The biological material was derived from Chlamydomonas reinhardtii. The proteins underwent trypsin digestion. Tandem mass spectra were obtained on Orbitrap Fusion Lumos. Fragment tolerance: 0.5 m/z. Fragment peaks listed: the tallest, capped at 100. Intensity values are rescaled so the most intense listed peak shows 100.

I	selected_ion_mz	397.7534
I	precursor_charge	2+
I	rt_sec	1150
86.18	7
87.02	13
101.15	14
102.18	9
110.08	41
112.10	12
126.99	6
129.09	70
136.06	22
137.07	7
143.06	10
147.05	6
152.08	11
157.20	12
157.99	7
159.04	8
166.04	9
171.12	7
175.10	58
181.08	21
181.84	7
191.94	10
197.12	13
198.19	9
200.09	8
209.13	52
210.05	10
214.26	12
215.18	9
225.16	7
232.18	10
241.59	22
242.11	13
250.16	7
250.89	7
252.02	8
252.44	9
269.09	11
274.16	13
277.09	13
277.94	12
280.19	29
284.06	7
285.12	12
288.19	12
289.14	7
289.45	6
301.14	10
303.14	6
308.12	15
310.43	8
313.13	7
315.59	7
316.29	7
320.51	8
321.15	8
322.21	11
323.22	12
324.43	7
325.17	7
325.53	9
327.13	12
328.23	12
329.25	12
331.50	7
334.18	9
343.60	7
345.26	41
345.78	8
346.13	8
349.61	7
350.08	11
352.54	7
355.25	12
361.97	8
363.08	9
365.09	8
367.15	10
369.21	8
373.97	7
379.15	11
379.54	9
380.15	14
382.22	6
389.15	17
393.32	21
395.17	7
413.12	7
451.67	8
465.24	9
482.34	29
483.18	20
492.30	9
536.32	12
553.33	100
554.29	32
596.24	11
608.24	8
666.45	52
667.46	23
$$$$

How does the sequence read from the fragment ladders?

Precursor at m/z 397.7534 and 2+, hence neutral mass 793.492 Da.

We read the y series from the C-terminus, starting from water plus a proton (19.018):
y1 175.10: +156.08 = R
y2 274.16: +99.06 = V
y3 345.26: +71.10 = A
y4 482.34: +137.08 = H
y5 553.33: +70.99 = A
y6 666.45: +113.12 = L/I
MH+ minus the last y ion: 128.05 = K/Q

b-ion series, N-terminus onward, starting at 1.007 (a proton):
b2 242.11: +241.10 = perhaps K/Q + L/I (order unknown)
b3 313.13: +71.02 = A

With a calculated mass of 793.492 Da, KLAHAVR is the matched peptide. Note that the steps do not separate L from I or K from Q.

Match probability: 0.99
Identified fragments: 175.10 y1 | 274.16 y2 | 345.26 y3 | 482.34 y4 | 553.33 y5 | 666.45 y6 | 242.11 b2 | 313.13 b3 | 328.23 y3-NH3 | 465.24 y4-NH3 | 536.32 y5-NH3 | 225.16 b2-NH3 | 101.15 a1 | 214.26 a2 | 86.18 immonium L/I | 110.08 immonium H | 554.29 y5 13C | 667.46 y6 13C